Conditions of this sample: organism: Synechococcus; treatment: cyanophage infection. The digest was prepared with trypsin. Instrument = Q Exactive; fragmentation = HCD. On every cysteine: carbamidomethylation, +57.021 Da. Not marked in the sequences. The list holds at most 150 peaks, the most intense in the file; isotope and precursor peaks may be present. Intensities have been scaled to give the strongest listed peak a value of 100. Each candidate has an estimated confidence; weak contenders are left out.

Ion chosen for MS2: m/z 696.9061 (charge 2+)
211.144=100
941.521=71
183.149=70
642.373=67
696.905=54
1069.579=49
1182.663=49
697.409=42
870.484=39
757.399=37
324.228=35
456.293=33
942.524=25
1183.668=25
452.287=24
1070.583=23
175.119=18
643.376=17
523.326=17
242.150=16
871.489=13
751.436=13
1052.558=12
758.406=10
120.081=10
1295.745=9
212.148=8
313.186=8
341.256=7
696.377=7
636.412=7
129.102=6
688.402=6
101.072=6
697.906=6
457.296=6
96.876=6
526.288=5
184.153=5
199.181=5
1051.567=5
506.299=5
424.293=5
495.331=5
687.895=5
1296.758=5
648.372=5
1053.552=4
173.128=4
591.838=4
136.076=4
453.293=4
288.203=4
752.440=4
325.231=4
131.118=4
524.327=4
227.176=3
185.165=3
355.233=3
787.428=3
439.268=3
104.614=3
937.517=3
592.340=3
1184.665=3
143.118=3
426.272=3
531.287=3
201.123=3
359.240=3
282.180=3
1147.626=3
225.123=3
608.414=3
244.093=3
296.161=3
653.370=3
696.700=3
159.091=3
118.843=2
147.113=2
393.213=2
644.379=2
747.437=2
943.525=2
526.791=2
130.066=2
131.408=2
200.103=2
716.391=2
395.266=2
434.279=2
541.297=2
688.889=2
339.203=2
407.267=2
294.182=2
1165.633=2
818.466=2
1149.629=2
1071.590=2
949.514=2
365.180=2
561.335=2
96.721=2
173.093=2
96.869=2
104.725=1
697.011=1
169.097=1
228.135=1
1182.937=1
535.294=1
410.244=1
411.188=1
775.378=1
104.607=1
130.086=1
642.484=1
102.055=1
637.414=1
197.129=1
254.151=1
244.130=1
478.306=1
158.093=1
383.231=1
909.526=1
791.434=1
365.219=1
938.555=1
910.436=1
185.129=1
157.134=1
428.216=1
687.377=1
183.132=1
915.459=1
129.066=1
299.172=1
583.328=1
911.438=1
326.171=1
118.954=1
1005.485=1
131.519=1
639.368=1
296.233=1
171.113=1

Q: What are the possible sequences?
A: PLLQALDWPAIR, probability 99%

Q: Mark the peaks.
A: 211.144 -> b2 | 941.521 -> y8 | 183.149 -> a2 | 642.373 -> y5 | 696.905 -> p++ | 1069.579 -> y9 | 1182.663 -> y10 | 697.409 -> p++ isotope | 870.484 -> y7 | 757.399 -> y6 | 324.228 -> b3 | 456.293 -> y4 | 942.524 -> y8 isotope | 1183.668 -> y10 isotope | 452.287 -> b4 | 1070.583 -> y9 isotope | 175.119 -> y1 | 643.376 -> y5 isotope | 523.326 -> b5 | 242.150 -> int(LQ) | 871.489 -> y7 isotope | 751.436 -> b7 | 1052.558 -> y9-NH3 | 758.406 -> y6 isotope | 1295.745 -> y11 | 212.148 -> b2 isotope | 313.186 -> int(LQA) | 636.412 -> b6 | 688.402 -> p-H2O++ isotope | 101.072 -> immonium Q | 697.906 -> p++ 2nd isotope | 457.296 -> y4 isotope | 526.288 -> y9-H2O++ | 184.153 -> a2 isotope | 199.181 -> int(LL-CO) | 1051.567 -> y9-H2O | 506.299 -> b5-NH3 | 424.293 -> a4 | 495.331 -> a5 | 687.895 -> p-H2O++ | 1296.758 -> y11 isotope | 648.372 -> y11++ | 591.838 -> y10++ | 453.293 -> b4 isotope | 288.203 -> y2 | 752.440 -> b7 isotope | 325.231 -> b3 isotope | 524.327 -> b5 isotope | 227.176 -> int(LL) | 355.233 -> int(LLQ) | 439.268 -> y4-NH3 | 937.517 -> b8 | 592.340 -> y10++ isotope | 1184.665 -> y10 2nd isotope | 426.272 -> int(LLQA) | 359.240 -> y3 | 282.180 -> int(PAI) | 608.414 -> a6 | 159.091 -> immonium W | 644.379 -> y5 2nd isotope | 943.525 -> y8 2nd isotope | 526.791 -> y9-H2O++ isotope | 200.103 -> int(QA) | 434.279 -> b4-H2O | 1165.633 -> y10-NH3 | 1071.590 -> y9 2nd isotope | 169.097 -> int(PA) | 535.294 -> y9++ | 637.414 -> b6 isotope | 158.093 -> y1-NH3 | 909.526 -> a8 | 185.129 -> int(AL) | 157.134 -> int(AL-CO) | 428.216 -> int(QALD) | 583.328 -> y10-NH3++ | 639.368 -> y11-H2O++ | 296.233 -> a3

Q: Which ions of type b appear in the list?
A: b2, b3, b4, b5, b6, b7 and b8.

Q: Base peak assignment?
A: The annotation at m/z 211.144 is b2, which stands for the first 2 residues (PL), charge 1+.

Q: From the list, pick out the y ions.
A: y1, y2, y3, y4, y5, y6, y7, y8, y9, y10 and y11.

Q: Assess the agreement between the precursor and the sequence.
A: By calculation the m/z is 696.9035, which means an error of +3.7 ppm.